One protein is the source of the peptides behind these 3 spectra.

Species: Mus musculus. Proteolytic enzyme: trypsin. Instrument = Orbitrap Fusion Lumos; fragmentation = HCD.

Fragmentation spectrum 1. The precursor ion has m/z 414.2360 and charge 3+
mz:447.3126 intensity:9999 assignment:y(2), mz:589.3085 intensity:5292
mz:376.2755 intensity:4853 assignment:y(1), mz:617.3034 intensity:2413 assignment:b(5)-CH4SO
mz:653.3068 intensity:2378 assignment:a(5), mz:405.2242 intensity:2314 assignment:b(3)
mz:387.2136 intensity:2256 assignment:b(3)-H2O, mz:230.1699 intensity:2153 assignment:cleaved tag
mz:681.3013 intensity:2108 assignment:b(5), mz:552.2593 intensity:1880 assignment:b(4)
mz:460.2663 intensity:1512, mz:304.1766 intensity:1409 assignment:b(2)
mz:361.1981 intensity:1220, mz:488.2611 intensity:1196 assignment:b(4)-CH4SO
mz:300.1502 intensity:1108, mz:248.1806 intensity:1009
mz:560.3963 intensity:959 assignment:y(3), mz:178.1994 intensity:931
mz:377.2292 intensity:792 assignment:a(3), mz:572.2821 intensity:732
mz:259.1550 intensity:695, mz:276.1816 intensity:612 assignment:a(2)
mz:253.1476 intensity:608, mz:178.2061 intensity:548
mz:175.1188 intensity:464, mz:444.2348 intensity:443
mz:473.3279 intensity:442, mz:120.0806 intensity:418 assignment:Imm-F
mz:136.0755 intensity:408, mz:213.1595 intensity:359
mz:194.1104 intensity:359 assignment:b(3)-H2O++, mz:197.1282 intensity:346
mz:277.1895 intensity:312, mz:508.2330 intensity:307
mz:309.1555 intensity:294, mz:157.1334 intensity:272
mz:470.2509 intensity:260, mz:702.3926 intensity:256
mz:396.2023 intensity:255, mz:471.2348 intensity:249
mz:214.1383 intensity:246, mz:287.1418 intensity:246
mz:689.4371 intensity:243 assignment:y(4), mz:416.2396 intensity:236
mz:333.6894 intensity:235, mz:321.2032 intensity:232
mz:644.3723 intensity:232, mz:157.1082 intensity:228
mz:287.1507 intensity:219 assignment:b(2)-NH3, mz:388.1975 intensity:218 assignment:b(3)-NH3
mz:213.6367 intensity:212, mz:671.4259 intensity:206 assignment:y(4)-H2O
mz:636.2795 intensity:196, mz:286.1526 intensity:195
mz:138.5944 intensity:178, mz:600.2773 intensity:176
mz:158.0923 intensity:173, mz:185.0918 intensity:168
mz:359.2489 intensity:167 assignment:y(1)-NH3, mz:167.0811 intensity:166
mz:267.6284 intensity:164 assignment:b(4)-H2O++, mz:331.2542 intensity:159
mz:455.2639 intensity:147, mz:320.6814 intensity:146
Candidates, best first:
- RFTM[Oxidation]ELAK[TMT6plex], probability 99%

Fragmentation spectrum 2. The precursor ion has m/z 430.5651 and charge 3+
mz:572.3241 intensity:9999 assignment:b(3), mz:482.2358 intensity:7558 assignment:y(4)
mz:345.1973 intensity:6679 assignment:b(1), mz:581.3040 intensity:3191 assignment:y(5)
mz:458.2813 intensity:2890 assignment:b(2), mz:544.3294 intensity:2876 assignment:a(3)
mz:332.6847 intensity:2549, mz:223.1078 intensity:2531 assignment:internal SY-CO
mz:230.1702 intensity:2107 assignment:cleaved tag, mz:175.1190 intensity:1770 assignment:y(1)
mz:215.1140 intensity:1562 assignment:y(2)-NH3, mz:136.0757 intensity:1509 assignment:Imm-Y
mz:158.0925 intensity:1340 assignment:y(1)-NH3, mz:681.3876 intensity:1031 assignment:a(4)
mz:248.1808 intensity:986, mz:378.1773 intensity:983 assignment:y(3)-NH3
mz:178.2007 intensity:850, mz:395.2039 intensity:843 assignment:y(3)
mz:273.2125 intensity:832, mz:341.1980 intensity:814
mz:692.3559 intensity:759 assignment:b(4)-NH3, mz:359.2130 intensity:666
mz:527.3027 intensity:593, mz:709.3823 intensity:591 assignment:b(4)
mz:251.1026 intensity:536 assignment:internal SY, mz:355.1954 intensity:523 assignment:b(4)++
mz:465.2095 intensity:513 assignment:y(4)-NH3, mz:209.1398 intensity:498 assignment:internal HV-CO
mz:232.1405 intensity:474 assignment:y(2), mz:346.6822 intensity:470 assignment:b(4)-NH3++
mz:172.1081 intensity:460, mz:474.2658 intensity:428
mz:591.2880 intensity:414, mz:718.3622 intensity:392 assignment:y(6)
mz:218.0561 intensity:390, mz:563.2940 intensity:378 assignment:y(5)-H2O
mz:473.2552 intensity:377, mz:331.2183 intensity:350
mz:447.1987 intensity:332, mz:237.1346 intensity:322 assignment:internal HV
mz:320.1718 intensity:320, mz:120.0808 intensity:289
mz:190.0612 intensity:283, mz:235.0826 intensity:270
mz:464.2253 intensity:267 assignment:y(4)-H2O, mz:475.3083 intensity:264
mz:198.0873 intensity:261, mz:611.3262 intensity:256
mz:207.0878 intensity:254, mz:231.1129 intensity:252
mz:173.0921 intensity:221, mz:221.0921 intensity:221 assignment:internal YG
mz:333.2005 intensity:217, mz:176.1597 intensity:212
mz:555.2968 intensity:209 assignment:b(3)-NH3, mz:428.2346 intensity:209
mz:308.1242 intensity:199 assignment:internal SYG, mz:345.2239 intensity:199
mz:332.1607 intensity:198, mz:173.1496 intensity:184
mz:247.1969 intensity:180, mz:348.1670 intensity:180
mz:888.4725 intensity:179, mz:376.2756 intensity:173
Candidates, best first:
- [TMT6plex]-N[Deamidated]LNHVSYGR, probability 99%

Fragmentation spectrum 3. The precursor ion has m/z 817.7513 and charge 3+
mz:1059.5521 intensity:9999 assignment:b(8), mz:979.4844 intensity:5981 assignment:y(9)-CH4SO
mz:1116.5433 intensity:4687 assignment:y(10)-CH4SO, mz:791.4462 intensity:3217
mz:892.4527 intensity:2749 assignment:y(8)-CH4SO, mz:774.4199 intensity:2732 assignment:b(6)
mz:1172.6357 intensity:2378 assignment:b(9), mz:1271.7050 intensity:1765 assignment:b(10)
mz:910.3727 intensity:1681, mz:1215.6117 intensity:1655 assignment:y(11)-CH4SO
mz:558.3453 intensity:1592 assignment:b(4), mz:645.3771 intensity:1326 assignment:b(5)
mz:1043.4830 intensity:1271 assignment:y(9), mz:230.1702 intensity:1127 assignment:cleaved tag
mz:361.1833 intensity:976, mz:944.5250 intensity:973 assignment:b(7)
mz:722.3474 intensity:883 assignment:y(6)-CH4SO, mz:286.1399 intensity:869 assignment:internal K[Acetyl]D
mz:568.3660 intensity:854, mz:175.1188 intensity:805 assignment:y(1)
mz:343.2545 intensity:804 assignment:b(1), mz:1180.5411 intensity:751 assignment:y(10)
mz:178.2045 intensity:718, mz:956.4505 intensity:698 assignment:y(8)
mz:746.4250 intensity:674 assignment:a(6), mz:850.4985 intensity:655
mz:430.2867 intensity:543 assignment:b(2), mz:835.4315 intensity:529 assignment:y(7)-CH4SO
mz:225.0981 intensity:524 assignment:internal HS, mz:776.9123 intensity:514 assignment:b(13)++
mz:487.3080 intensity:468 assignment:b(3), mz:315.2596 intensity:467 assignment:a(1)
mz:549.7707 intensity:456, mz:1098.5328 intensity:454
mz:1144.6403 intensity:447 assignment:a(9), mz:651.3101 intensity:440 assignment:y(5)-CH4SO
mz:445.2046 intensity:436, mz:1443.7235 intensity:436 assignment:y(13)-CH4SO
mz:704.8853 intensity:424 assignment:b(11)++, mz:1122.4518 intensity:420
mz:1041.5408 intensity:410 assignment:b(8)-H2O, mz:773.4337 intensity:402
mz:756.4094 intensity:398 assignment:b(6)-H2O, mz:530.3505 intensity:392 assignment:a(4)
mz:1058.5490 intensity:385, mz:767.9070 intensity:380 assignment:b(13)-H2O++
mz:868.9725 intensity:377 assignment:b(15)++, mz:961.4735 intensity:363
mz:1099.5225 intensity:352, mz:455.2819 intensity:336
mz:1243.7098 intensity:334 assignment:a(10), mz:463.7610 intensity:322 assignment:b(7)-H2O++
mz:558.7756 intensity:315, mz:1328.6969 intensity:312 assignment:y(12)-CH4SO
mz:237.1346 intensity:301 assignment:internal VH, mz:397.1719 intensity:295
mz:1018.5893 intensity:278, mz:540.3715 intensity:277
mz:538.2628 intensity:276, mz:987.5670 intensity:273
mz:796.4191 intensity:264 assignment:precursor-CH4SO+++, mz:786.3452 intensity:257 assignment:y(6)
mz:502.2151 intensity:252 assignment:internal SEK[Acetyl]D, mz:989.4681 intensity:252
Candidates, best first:
- [TMT6plex]-ISGASEK[Acetyl]DIVHSGLAYTM[Oxidation]ER, probability 90%

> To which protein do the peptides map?
Glutamate dehydrogenase 1, mitochondrial (Glud1, P26443).

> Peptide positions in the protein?
RFTMELAK (204-211), NLNHVSYGR (445-453), ISGASEKDIVHSGLAYTMER (497-516).

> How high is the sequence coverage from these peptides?
Coverage 7% (37/558 residues).